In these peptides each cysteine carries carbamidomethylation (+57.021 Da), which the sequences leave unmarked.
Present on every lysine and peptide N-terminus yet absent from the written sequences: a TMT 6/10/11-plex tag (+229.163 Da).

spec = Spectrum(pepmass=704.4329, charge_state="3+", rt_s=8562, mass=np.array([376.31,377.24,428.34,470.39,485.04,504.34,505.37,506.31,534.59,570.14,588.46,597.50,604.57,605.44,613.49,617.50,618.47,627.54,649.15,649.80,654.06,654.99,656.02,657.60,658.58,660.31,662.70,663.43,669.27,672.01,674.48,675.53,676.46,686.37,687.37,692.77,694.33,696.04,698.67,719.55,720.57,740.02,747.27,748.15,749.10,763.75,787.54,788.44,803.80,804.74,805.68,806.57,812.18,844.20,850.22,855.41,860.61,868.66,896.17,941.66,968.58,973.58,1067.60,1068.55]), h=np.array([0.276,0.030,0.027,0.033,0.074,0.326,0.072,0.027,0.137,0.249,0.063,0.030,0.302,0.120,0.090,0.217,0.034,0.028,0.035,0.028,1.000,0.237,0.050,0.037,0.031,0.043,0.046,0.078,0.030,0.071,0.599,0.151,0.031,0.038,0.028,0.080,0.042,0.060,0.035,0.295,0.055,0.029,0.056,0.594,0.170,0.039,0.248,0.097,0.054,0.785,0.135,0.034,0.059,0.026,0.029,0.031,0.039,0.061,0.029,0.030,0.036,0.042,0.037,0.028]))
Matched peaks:
376.31,y1 +K
504.34,y2 +Q
617.50,y3 +L
674.48,y4 +G
787.54,y5 +L
973.58,y7 +SV
588.46,b3 +ETQ
855.41,b6 +PGL
968.58,b7 +L
1067.60,b8 +V
534.59,b8++
570.14,b9++ +A
613.49,b10++ +S
719.55,b12++ +VL
748.15,b13++ +G
804.74,b14++ +L
604.57,b10-H2O++
654.06,b11-H2O++
377.24,y1 isotope
505.37,y2 isotope
618.47,y3 isotope
675.53,y4 isotope
788.44,y5 isotope
1068.55,b8 isotope
Rank 1: ETQPGLLVASVLGLQK [99%]
Chemical formula: C90[13C]8H169N21[15N]2O27; Monoisotopic mass: 2110.2767 Da; Matched intensity: 72%; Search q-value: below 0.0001; From protein: BLOC-2 complex member HPS3 (HPS3, Q969F9); Location: 735-750; Taxon: Homo sapiens; Observed mass: 2110.277 Da

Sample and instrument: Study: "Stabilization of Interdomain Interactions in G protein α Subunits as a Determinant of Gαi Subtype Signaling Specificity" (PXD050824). Derived from Homo sapiens. Proteins were cut into peptides with trypsin. Instrument: Orbitrap Fusion; fragmentation: CID. The fragment scans are low resolution (about ±0.5 m/z).